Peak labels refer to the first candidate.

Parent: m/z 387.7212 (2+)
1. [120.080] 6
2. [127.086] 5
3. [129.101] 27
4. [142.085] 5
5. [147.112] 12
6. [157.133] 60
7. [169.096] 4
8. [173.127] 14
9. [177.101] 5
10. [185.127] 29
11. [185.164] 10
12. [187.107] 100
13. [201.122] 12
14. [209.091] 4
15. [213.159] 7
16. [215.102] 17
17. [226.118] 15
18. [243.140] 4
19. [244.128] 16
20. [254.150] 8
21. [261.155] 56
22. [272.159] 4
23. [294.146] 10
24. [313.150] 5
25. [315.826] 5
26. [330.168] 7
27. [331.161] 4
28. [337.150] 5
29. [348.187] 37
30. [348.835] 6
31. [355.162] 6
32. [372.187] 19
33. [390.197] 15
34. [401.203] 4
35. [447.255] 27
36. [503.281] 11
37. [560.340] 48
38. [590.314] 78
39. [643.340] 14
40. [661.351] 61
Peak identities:
590.314  y5+
661.351  y6+
157.133  a2+
261.155  y2+
185.127  b2+
129.101  y1-H2O+
372.187  y3-H2O+
244.128  y2-NH3+
390.197  y3+
173.127  internal SL-CO
643.340  y6-H2O+
201.122  internal SL
147.112  y1+
503.281  y4+
254.150  b3-H2O+
272.159  b3+
243.140  y4-H2O++
401.203  internal ASLE
Candidate: LASLENK
Confidence: 0.99
Precursor mass error: -0.6 ppm
Share of listed intensity explained: 57%
Cleavages seen: 6 of 6
Measured neutral mass: 773.428 Da
Stretches of unproven order: none

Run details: Species listed for the study: Yarrowia lipolytica and Rhodotorula toruloides. Sample conditions: strain: IFO0880; material: cells; method: label-free data-dependent acquisition, Orbitrap Fusion Lumos. Peptides were generated by digestion with trypsin. Spectra were acquired by HCD fragmentation.